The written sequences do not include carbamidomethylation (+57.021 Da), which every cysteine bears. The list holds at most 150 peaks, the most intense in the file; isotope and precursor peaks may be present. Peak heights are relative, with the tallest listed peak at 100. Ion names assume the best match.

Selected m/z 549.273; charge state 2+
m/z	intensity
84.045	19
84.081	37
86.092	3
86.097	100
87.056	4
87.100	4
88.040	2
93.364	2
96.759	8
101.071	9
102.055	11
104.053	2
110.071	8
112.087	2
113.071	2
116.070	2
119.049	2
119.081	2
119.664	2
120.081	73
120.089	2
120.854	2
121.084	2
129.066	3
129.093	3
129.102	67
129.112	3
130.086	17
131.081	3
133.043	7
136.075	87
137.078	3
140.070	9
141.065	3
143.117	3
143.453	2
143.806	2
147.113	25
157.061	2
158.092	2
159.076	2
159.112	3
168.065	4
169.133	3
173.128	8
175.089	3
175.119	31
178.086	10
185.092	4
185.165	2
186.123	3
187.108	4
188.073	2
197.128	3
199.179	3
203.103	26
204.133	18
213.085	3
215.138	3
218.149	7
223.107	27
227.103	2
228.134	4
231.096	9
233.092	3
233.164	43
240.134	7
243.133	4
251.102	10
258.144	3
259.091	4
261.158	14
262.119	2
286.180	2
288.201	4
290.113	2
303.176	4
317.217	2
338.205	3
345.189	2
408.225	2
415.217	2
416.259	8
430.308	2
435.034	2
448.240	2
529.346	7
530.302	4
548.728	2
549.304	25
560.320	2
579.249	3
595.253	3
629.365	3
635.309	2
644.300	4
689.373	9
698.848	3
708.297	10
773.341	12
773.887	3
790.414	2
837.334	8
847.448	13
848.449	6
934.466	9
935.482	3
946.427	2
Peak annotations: [(86.097, "imm. L/I"), (136.075, "imm. Y"), (175.119, "y1"), (223.107, "a2"), (84.045, "imm. Q-NH3"), (847.448, "y7"), (251.102, "b2"), (689.373, "y5"), (101.071, "imm. Q"), (934.466, "y8"), (416.259, "y3"), (133.043, "imm. C(cam)"), (529.346, "y4"), (848.449, "y7 M+1"), (87.100, "imm. L/I M+1"), (288.201, "y2"), (233.092, "b2-H2O"), (129.112, "imm. R"), (137.078, "imm. Y M+1"), (345.189, "y5++"), (158.092, "y1-NH3"), (290.113, "b3-H2O"), (112.087, "imm. R-NH3"), (790.414, "y6"), (415.217, "y7-H2O++")]
Call: YSGTCIQIR, 99%
PTMs: only the fixed ones | Formula: C46H76N14O15S | Explained intensity: 38% | Backbone bonds with an ion: 8 of 8 | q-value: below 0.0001 | From protein: EGF-like domain-containing protein (TRIADDRAFT_63592, B3RKD1) | Location: 332-340 | Precursor neutral mass: 1096.531 Da | Order not shown by the fragments: none

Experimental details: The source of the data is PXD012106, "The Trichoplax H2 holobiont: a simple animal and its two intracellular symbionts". The sample was obtained from Trichoplax sp. H2. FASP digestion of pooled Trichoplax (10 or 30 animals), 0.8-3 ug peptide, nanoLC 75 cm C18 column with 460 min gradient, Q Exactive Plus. The sample: material: whole animals. The enzyme used for digestion was trypsin. These are HCD spectra.